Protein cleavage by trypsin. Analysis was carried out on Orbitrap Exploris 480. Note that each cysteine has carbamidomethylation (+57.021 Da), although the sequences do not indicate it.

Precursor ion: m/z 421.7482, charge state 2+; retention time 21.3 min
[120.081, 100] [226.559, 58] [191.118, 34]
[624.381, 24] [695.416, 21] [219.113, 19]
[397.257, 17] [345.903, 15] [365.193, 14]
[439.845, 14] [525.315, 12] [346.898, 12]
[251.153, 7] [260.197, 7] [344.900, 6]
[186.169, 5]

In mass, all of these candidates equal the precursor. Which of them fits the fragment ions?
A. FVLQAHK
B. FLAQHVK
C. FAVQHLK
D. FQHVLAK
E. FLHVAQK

C - FAVQHLK. For the b and y ions, the match counts are 1 for A, 1 for B, 6 for C, 1 for D and 1 for E.

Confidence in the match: firm
Annotated peaks: y2+ 260.197 | y3+ 397.257 | y4+ 525.315 | y5+ 624.381 | y6+ 695.416 | b2+ 219.113 | a2+ 191.118 | int. HL 251.153 | int. VQH 365.193 | immonium F 120.081